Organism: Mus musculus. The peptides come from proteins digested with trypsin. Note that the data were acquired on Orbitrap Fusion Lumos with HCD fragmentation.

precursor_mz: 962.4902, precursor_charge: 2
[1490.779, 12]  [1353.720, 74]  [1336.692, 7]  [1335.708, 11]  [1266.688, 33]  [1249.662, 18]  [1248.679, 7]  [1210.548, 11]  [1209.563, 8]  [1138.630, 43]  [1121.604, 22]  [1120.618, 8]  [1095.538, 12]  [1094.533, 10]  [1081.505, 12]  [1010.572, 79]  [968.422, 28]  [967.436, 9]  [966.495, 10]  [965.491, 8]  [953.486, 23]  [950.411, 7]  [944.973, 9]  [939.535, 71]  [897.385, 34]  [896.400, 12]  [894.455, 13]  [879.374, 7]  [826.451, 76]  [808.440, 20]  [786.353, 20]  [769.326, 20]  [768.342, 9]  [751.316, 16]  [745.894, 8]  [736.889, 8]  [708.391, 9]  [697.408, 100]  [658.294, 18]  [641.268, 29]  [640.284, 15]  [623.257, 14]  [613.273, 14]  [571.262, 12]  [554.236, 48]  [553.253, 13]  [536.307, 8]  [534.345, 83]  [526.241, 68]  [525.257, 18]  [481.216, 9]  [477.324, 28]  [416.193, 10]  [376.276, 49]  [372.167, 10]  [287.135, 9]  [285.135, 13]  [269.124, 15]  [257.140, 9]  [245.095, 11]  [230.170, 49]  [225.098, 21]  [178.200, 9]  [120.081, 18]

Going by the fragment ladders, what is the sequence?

Precursor m/z = 962.4902, charge = 2+, neutral mass = 1922.966 Da.

y series, reading in from the C-terminus, initial value water plus a proton (19.018):
y1 376.276: +357.258 = K(+229.16)
y2 477.324: +101.048 = T
y3 534.345: +57.021 = G
y4 697.408: +163.063 = Y
y5 826.451: +129.043 = E
y6 939.535: +113.084 = L/I
y7 1010.572: +71.037 = A
y8 1138.630: +128.058 = Q
y9 1266.688: +128.058 = Q
y10 1353.720: +87.032 = S
y11 1490.779: +137.059 = H
Mass difference, last y ion to MH+: 433.19 = a gap, left open

b fragments, read from the N-terminus, starting with one proton (1.007):
b 287.135: +286.128 = a gap, left open
b 571.262: +284.127 = a gap that fits F + H (order open)
b 658.294: +87.032 = S
b 786.353: +128.059 = Q

Given the precursor mass, the b ion at 287.135 and the y ion at 1490.779 break bonds that are 147.07 apart: F

Together the steps give {286.128}FHSQQALEYGTK[TMT6plex], with each open stretch written as its mass. L = Leu or Ile.

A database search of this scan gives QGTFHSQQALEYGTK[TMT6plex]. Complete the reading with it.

Gap 286.128 -> QGT (286.128)
Its calculated mass is 1922.969 Da, and the precursor gives 1922.966.

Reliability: confident, 99%
Labelled peaks: 120.081 = Imm-F, 225.098 = HS internal, 230.170 = tag ion, 257.140 = FH-CO internal, 269.124 = b3-H2O, 285.135 = FH internal, 287.135 = b3, 372.167 = FHS internal, 376.276 = y1, 416.193 = b4-H2O, 477.324 = y2, 481.216 = HSQQ internal, 534.345 = y3, 553.253 = b5-H2O, 554.236 = b5-NH3, 571.262 = b5, 640.284 = b6-H2O, 641.268 = b6-NH3, 658.294 = b6, 697.408 = y4, 736.889 = y11-H2O++, 745.894 = y11++, 768.342 = b7-H2O, 769.326 = b7-NH3, 786.353 = b7, 808.440 = y5-H2O, 826.451 = y5, 896.400 = b8-H2O, 897.385 = b8-NH3, 939.535 = y6, 953.486 = parent-H2O++, 967.436 = b9-H2O, 968.422 = b9-NH3, 1010.572 = y7, 1081.505 = b10-NH3, 1120.618 = y8-H2O, 1121.604 = y8-NH3, 1138.630 = y8, 1209.563 = b11-H2O, 1210.548 = b11-NH3, 1248.679 = y9-H2O, 1249.662 = y9-NH3, 1266.688 = y9, 1335.708 = y10-H2O, 1336.692 = y10-NH3, 1353.720 = y10, 1490.779 = y11